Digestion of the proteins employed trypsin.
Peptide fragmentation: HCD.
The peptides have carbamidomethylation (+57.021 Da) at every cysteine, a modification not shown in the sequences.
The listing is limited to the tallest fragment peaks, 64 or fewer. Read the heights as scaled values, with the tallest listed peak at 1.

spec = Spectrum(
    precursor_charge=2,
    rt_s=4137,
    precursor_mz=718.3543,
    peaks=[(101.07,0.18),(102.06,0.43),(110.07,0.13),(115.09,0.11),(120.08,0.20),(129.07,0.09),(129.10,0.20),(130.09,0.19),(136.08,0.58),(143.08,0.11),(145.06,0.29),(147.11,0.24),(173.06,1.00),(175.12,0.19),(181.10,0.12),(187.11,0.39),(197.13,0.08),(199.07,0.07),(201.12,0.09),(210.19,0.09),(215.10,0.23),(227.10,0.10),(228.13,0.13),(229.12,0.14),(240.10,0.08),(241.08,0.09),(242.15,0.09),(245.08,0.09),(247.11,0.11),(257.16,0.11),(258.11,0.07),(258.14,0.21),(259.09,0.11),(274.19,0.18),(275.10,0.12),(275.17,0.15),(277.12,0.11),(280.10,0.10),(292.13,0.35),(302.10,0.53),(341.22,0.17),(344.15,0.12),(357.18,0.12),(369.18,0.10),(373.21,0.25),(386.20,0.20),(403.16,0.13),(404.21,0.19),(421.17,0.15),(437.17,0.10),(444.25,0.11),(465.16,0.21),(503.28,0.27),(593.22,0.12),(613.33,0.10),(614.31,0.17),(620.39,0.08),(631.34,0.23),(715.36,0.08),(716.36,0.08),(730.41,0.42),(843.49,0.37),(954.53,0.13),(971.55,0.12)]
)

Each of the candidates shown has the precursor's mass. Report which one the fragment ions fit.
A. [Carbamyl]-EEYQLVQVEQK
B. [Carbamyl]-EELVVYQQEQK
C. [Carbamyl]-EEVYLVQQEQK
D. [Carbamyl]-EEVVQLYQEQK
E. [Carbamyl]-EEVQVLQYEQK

A, that is, [Carbamyl]-EEYQLVQVEQK.

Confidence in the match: near certain
Assignments: 101.07 (imm Q); 102.06 (imm E); 129.10 (y1-H2O); 130.09 (y1-NH3); 136.08 (imm Y); 145.06 (a1); 147.11 (y1); 173.06 (b1); 201.12 (internal VE-CO); 228.13 (internal VQ); 229.12 (internal VE); 240.10 (internal EQ-H2O); 242.15 (internal QL); 257.16 (y2-H2O); 258.11 (internal EQ); 258.14 (y2-NH3); 275.17 (y2); 292.13 (internal YQ); 302.10 (b2); 341.22 (internal QLV); 357.18 (internal QVE); 386.20 (y3-H2O); 403.16 (internal EYQ-H2O); 404.21 (y3); 421.17 (internal EYQ); 437.17 (a3); 465.16 (b3); 503.28 (y4); 593.22 (b4); 613.33 (y5-H2O); 614.31 (y5-NH3); 631.34 (y5); 730.41 (y6); 843.49 (y7); 954.53 (y8-NH3); 971.55 (y8)